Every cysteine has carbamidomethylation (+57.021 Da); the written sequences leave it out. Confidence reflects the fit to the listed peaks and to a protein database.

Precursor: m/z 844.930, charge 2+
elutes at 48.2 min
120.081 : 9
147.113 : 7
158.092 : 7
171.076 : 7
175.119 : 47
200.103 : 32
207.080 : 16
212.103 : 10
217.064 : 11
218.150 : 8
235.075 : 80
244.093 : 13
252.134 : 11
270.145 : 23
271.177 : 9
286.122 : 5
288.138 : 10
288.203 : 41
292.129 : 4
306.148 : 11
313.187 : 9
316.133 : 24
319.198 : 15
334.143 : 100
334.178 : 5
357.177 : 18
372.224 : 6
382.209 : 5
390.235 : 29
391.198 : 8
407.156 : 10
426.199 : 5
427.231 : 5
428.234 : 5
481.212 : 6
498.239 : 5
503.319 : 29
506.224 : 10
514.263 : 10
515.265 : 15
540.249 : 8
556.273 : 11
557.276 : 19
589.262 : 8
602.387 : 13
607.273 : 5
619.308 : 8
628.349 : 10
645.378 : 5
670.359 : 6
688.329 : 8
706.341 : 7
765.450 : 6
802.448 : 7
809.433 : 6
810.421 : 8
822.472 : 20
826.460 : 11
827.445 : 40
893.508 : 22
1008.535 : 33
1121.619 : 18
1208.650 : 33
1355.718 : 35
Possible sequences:
1. M[+15.9949]SVFSLDAGYVIATAK, probability 99%
PTMs: oxidation on M1
Explained intensity: 60%
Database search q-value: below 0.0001
Precursor neutral mass: 1687.845 Da
Order not fixed by the main ion series: M1-S2
Assigned peaks: b3 = 334.143, b2 = 235.075, y13 = 1355.718, y12 = 1208.650, y10 = 1008.535, y4 = 390.235, y5 = 503.319, b3-18 = 316.133, b3-64 = 270.145, y9 = 893.508, y8 = 822.472, y11 = 1121.619, internal LDAG = 357.177, a2 = 207.080, y3 = 319.198, internal DAG = 244.093, y6 = 602.387, b2-18 = 217.064, a3 = 306.148, internal DAGY = 407.156, imm F = 120.081, internal AGYV = 391.198, y2 = 218.150, b2-64 = 171.076, y1 = 147.113, b4 = 481.212, y4-18 = 372.224, y7 = 765.450, internal SVF = 334.178, internal AGY = 292.129

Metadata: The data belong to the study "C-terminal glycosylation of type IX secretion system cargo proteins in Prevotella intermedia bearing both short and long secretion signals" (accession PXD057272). The sample derives from Prevotella intermedia ATCC 25611 = DSM 20706. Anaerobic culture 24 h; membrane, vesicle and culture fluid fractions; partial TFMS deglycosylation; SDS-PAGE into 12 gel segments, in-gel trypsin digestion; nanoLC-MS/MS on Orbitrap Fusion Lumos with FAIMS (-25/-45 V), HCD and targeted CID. The sample: strain: ATCC 25611; medium: brain-heart infusion and tryptic soy broth with hemin, vitamin K and cysteine; time: 24 h growth. The digest was prepared with trypsin. Spectrometer: Orbitrap Fusion Lumos.